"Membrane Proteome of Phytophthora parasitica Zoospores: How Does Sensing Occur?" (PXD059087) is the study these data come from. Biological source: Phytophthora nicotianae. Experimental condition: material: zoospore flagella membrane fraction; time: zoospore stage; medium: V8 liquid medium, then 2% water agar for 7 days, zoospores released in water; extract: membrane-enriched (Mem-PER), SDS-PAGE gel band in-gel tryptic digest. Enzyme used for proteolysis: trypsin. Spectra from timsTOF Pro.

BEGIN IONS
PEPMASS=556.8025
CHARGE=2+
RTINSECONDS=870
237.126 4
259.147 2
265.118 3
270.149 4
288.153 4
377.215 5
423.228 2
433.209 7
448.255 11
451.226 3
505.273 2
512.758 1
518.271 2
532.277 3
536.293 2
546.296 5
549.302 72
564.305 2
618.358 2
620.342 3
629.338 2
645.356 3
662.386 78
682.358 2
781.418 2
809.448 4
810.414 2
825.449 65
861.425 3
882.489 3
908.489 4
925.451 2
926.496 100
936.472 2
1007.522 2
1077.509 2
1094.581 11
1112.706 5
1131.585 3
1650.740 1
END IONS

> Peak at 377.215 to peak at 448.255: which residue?
Gap 71.040: alanine (A), residue mass 71.037.

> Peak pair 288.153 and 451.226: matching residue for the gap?
The spacing of 163.073 matches tyrosine (Y), whose residue mass is 163.063.

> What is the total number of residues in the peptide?
10 residues.

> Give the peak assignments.
237.13 [internal TY-CO] | 265.12 [internal TY] | 270.15 [b3-H2O] | 288.15 [b3] | 377.22 [y3] | 423.23 [a4] | 433.21 [b4-H2O] | 448.26 [y4] | 451.23 [b4] | 532.28 [y5-NH3] | 546.30 [b5-H2O] | 549.30 [y5] | 564.31 [b5] | 645.36 [y6-NH3] | 662.39 [y6] | 825.45 [y7] | 908.49 [y8-H2O] | 926.50 [y8]

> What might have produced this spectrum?
SVTYITATTR, confident, 99%

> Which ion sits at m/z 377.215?
m/z 377.215: y3, the last 3 residues (TTR), charge 1+.